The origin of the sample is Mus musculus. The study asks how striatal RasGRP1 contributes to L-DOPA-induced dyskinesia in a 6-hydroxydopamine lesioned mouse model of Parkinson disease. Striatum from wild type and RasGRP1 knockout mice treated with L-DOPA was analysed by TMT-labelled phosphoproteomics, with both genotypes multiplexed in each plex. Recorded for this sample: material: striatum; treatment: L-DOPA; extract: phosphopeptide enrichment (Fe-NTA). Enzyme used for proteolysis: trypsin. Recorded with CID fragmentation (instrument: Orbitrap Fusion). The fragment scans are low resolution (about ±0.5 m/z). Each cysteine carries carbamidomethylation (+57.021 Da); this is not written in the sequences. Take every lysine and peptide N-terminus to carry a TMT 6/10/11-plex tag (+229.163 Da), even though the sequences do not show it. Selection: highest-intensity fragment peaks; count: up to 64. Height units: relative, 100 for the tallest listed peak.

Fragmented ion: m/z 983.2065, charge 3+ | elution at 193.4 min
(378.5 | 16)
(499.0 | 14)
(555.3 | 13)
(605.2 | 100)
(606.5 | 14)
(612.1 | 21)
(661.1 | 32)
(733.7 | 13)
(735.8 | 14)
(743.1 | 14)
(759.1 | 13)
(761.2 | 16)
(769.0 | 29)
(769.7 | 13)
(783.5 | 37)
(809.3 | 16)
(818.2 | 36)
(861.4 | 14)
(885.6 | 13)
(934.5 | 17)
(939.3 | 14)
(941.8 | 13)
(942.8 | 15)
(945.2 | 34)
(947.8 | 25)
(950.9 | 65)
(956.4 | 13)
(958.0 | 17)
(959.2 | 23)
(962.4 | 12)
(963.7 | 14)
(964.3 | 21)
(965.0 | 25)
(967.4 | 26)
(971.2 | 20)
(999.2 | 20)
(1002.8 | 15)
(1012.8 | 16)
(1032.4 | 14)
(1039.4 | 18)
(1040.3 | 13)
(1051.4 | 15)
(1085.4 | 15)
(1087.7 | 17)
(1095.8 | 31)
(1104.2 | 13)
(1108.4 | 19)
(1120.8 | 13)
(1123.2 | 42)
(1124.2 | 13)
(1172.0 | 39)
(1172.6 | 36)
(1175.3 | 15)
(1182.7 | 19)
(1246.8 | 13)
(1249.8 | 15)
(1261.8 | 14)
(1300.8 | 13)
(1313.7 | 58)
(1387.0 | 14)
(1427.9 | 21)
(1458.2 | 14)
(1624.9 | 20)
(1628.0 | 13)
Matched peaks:
  378.5 b3-H3PO4^2
  555.3 b6-H3PO4^2
  605.2 y5
  612.1 b7-H3PO4^2
  661.1 b7^2
  761.2 b9^2
  769.0 b10-H3PO4^2
  818.2 b10^2
  950.9 precursor-H3PO4^3
  956.4 y8-H2O
  1002.8 b14-H3PO4^2
  1051.4 b14^2
  1087.7 y9
  1108.4 b15^2
  1123.2 b16-H3PO4^2
  1172.6 b16^2
  1313.7 y11 or b19^2
  1427.9 y12
  1628.0 y14
Assignment: KVS[Phospho]LLQIAENPELQLQPEGFR (99%)
Modifications: phosphorylation on S3; Monoisotopic mass: 2946.5986 Da; Bond coverage: 7 of 20; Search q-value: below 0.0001; Protein match: Kelch domain-containing protein 7A (Klhdc7a, A2APT9); Residues: 359-379; Neutral mass: 2946.598 Da